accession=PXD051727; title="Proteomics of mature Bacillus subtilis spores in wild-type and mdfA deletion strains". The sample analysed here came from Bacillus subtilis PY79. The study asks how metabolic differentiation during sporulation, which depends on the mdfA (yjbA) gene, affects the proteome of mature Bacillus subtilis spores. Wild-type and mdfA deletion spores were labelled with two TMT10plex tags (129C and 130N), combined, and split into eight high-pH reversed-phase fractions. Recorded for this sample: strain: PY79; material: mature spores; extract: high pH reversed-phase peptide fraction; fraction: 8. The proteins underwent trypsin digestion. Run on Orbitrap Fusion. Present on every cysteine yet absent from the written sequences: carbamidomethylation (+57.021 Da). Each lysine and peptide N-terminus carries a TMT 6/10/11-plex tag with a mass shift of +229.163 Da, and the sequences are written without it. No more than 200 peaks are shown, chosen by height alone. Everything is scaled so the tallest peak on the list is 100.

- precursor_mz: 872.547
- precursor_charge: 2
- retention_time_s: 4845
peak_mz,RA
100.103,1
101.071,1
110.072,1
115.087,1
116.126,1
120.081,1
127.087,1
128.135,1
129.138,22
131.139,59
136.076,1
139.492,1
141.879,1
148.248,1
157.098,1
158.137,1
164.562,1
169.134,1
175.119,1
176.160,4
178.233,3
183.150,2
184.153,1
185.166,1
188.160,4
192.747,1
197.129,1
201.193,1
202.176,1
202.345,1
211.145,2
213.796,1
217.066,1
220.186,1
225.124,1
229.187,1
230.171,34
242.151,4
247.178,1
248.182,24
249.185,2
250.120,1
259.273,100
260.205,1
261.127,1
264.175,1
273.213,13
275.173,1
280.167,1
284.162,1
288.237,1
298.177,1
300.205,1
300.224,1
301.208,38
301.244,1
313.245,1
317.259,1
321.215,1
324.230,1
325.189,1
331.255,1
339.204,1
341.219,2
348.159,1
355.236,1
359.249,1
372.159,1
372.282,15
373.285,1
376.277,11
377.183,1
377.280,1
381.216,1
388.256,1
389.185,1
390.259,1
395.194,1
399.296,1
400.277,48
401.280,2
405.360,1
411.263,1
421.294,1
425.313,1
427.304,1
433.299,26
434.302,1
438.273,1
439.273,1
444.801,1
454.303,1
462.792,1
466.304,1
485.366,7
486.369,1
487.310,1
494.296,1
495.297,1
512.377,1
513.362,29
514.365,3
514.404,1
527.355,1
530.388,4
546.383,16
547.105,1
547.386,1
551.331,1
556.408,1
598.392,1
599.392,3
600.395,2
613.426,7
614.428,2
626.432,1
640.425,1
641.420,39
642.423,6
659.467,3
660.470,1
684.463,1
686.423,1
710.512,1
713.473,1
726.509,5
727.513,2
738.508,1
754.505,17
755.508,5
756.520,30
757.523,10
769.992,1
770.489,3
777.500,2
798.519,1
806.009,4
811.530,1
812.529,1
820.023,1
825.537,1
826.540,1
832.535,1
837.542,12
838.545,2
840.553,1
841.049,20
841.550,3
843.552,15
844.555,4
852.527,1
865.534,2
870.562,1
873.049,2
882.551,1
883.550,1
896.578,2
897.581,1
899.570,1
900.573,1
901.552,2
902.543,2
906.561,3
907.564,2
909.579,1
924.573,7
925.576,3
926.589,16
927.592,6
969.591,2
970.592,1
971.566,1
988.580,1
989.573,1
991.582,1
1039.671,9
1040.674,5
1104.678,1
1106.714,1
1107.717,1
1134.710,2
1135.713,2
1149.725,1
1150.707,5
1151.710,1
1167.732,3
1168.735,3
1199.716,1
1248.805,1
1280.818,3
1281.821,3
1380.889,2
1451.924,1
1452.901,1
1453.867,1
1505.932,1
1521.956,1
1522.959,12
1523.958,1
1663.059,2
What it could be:
1. AVIQLM[Oxidation]SPLLGK [99%]
Elemental formula: C74[13C]8H144N16[15N]2O20S
Matched intensity: 67%
Backbone bonds with an ion: 11 of 11
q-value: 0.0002
Protein match: Uncharacterized protein YlbA (ylbA, O34743)
Residues: 70-81
Protein's organism: Bacillus subtilis
Measured neutral mass: 1743.079 Da
Order not shown by the fragments: none
Annotated peaks: 101.071: imm(Q) | 128.135: reporter ion | 129.138: reporter ion | 131.139: reporter ion | 183.150: PL-CO internal | 184.153: PL-CO internal M+1 | 211.145: PL internal | 230.171: tag ion | 242.151: IQ internal | 261.127: LM[Oxidation] internal | 273.213: a1 | 280.167: SPL-H2O internal | 298.177: SPL internal | 301.208: b1 | 324.230: PLL internal | 341.219: VIQ internal | 348.159: LM[Oxidation]S internal | 355.236: IQL internal | 359.249: y1-NH3 | 372.282: a2 | 373.285: a2 M+1 | 376.277: y1 | 377.280: y1 M+1 | 389.185: QLM[Oxidation] internal | 400.277: b2 | 401.280: b2 M+1 | 411.263: SPLL internal | 433.299: y2 | 434.302: y2 M+1 | 454.303: VIQL internal | 485.366: a3 | 486.369: a3 M+1 | 513.362: b3 | 514.365: b3 M+1 | 546.383: y3 | 547.386: y3 M+1 | 613.426: a4 | 614.428: a4 M+1 | 641.420: b4 | 642.423: b4 M+1 | 659.467: y4 | 660.470: y4 M+1 | 726.509: a5 | 727.513: a5 M+1 | 754.505: b5 | 755.508: b5 M+1 | 756.520: y5 | 757.523: y5 M+1 | 825.537: y6-H2O | 826.540: y6-H2O M+1 | 837.542: b6-CH4SO | 838.545: b6-CH4SO M+1 | 840.553: prec-CH4SO^2 | 843.552: y6 | 844.555: y6 M+1 | 924.573: b7-CH4SO | 925.576: b7-CH4SO M+1 | 926.589: y7-CH4SO | 927.592: y7-CH4SO M+1 | 988.580: b7 | 1039.671: y8-CH4SO | 1040.674: y8-CH4SO M+1 | 1134.710: b9-CH4SO | 1135.713: b9-CH4SO M+1 | 1167.732: y9-CH4SO | 1168.735: y9-CH4SO M+1 | 1280.818: y10-CH4SO | 1281.821: y10-CH4SO M+1